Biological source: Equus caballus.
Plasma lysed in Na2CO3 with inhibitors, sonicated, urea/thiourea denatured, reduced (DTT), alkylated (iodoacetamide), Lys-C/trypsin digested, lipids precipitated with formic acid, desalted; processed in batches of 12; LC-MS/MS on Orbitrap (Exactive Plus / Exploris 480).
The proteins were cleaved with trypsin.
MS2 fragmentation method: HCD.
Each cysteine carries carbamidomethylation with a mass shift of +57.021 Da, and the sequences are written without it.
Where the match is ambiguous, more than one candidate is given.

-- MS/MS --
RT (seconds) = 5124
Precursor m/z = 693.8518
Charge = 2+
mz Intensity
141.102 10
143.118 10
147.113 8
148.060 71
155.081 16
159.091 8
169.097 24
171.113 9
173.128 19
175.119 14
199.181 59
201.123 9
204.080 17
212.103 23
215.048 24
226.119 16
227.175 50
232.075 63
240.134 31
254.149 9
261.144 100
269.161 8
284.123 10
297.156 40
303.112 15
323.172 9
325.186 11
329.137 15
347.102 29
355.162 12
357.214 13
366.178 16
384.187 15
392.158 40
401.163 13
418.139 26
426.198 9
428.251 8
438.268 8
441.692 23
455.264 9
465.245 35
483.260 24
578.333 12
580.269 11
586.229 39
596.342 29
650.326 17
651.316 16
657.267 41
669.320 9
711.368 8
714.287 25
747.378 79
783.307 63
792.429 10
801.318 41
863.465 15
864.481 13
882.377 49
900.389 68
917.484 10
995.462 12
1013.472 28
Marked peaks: 148.060 = y1 +E | 261.144 = y2 +L | 232.075 = b2 +AC | 303.112 = b3 +A | 418.139 = b4 +D | 586.229 = b6 +PA | 657.267 = b7 +A | 714.287 = b8 +G | 801.318 = b9 +S | 900.389 = b10 +V | 1013.472 = b11 +I | 783.307 = b9-18 | 882.377 = b10-18 | 995.462 = b11-18 | 204.080 = a2 | 141.102 = internal PA-28 | 169.097 = internal PA | 199.181 = internal IL-28 | 227.175 = internal IL | 240.134 = internal PAA | 284.123 = internal ADP | 297.156 = internal PAAG | 347.102 = internal CAD | 355.162 = internal ADPA | 357.214 = internal GSVI | 384.187 = internal PAAGS | 483.260 = internal PAAGSV
Rank 1: ACADPAAGSVILLE
P(correct): 0.99
Elemental formula: C59H99N15O21S; Error: +2.1 ppm; Matched intensity: 62%; Cleavage: one end was not made by the enzyme